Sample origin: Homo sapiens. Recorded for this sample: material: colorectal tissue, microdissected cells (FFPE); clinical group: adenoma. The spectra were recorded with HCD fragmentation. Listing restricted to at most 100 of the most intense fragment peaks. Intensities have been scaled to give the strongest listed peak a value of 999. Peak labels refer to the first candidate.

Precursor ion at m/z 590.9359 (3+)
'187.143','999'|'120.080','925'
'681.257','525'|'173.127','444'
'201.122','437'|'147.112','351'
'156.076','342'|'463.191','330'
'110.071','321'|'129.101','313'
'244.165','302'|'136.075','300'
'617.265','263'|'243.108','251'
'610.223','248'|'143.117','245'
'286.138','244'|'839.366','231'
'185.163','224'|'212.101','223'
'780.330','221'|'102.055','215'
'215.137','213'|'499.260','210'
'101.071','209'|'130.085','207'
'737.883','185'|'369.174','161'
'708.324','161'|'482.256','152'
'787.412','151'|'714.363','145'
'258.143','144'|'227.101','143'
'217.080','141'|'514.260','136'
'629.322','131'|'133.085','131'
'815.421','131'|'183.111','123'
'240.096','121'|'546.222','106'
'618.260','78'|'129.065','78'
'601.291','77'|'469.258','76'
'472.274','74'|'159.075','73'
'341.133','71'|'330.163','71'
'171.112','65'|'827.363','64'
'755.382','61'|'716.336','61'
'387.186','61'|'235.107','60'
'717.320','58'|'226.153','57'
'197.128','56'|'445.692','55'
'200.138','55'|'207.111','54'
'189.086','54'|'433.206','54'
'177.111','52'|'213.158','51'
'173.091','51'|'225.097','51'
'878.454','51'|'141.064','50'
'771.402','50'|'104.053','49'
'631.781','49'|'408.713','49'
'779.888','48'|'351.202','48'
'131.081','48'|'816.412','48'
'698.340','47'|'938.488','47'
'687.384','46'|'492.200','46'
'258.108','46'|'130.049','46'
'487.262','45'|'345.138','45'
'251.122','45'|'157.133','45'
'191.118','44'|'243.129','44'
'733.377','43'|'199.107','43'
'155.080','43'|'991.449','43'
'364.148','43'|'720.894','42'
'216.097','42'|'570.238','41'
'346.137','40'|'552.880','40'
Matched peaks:
101.071	imm(Q)
102.055	imm(E)
104.053	imm(M)
110.071	imm(H)
120.080	imm(F)
136.075	imm(Y)
156.076	y1
187.143	a2
197.128	b2-18
215.137	b2
225.097	y2-18
243.108	y2
286.138	internal LDG
330.163	b3
341.133	y6(2+)
345.138	internal SEQ
346.137	internal FSE-18
364.148	internal FSE
369.174	b4-18
387.186	b4
433.206	internal DGIF
445.692	y8-18(2+)
463.191	y4
482.256	b5-18
610.223	y5
617.265	y6-64
629.322	b6-18
681.257	y6
716.336	y7-64
780.330	y7
991.449	b9
What it could be:
1. TLDGIFSEQVAM(+15.99)GYSH	very strong, 99%
Modified residues: oxidation on M12; Chemical formula: C77H115N19O27S; Calculated monoisotopic mass: 1769.7931 Da; Explained intensity: 48%; Protein: Protein RCC2 (RCC2, Q9P258); Residues: 480-495; Protein's organism: Homo sapiens; Residues whose order the peaks leave open: T1-L2, I5-Q9, G13-Y14